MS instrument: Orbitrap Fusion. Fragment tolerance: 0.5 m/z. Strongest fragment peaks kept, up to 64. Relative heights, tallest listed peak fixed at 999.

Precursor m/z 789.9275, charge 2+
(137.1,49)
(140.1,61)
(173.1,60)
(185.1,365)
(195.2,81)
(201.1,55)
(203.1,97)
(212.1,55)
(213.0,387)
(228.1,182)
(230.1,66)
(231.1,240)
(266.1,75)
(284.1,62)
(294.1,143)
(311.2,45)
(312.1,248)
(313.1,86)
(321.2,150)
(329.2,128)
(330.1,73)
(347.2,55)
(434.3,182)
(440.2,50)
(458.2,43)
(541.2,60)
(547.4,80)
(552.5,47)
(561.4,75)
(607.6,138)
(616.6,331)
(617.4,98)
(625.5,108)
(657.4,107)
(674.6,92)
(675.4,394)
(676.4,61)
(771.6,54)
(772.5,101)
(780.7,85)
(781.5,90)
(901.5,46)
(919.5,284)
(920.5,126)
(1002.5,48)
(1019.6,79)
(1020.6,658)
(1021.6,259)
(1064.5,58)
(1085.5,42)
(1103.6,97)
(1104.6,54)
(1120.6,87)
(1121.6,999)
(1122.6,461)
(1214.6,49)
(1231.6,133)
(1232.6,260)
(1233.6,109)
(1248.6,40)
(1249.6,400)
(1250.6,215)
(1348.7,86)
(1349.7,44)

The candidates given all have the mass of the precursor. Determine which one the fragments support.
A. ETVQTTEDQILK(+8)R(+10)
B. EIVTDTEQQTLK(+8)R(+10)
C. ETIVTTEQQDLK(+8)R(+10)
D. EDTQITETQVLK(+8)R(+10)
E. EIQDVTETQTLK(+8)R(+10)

A
Matched fragment ions of the b and y series: 16 for A, 5 for B, 6 for C, 5 for D and 4 for E.

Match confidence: firm, 99%
Peak assignments: 185.1 y1; 321.2 y2; 434.3 y3; 547.4 y4; 675.4 y5; 919.5 y7; 1020.6 y8; 1121.6 y9; 561.4 y9++; 1249.6 y10; 625.5 y10++; 1348.7 y11; 231.1 b2; 330.1 b3; 458.2 b4; 657.4 y5-H2O; 901.5 y7-H2O; 1002.5 y8-H2O; 1103.6 y9-H2O; 552.5 y9-H2O++; 1231.6 y10-H2O; 1232.6 y10-NH3; 616.6 y10-H2O++; 213.0 b2-H2O; 312.1 b3-H2O; 440.2 b4-H2O; 541.2 b5-H2O; 203.1 a2; 780.7 parent-H2O++; 676.4 y5 iso1; 920.5 y7 iso1; 1021.6 y8 iso1; 1122.6 y9 iso1; 1233.6 y10-NH3 iso1; 1250.6 y10 iso1; 1349.7 y11 iso1